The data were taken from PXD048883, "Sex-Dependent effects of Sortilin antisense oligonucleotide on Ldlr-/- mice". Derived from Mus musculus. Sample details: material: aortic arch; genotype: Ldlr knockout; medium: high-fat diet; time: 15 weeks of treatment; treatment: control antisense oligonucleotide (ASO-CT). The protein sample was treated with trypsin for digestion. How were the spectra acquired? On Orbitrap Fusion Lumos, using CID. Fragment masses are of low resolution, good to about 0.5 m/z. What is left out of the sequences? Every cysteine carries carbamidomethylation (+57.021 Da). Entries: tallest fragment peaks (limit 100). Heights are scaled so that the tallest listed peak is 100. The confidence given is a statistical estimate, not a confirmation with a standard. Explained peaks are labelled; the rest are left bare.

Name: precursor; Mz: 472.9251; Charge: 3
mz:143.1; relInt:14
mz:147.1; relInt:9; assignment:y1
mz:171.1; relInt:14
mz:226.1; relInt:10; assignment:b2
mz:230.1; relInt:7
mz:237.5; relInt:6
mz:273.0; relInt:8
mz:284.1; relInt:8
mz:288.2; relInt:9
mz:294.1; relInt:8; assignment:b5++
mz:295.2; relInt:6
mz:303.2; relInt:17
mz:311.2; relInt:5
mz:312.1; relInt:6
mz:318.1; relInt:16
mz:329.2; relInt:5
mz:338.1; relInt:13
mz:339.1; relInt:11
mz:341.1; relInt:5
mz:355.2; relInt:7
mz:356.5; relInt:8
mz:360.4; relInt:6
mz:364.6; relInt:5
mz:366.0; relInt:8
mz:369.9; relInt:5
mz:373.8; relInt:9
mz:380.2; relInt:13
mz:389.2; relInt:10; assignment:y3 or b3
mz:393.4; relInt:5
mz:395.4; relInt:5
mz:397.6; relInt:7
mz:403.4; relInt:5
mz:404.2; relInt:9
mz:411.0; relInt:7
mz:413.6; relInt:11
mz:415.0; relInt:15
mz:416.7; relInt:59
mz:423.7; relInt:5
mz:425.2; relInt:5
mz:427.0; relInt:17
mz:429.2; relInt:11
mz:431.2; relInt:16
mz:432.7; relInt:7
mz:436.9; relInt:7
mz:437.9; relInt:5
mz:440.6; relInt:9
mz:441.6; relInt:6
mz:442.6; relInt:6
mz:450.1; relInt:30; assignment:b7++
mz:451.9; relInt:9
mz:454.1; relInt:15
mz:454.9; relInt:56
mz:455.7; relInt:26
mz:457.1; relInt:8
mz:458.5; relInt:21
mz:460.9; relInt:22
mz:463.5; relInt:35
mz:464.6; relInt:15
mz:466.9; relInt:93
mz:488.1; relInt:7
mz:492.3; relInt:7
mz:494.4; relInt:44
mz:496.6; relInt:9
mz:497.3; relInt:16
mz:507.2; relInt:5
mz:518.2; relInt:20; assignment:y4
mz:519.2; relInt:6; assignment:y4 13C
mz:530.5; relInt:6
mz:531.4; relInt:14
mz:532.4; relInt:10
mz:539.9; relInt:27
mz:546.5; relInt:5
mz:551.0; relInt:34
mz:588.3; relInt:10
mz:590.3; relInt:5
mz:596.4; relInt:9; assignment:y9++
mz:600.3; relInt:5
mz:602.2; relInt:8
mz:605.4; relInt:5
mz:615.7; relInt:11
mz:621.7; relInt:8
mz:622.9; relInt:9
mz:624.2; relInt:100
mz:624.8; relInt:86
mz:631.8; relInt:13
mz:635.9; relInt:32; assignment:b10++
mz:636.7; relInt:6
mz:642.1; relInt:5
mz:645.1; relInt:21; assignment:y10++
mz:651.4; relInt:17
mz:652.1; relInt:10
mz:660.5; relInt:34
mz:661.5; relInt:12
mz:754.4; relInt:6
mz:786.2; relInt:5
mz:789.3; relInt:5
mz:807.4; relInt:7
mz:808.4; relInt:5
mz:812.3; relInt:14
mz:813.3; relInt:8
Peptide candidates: {"QPYPTRREIEK": 0.55, "something else": 0.45}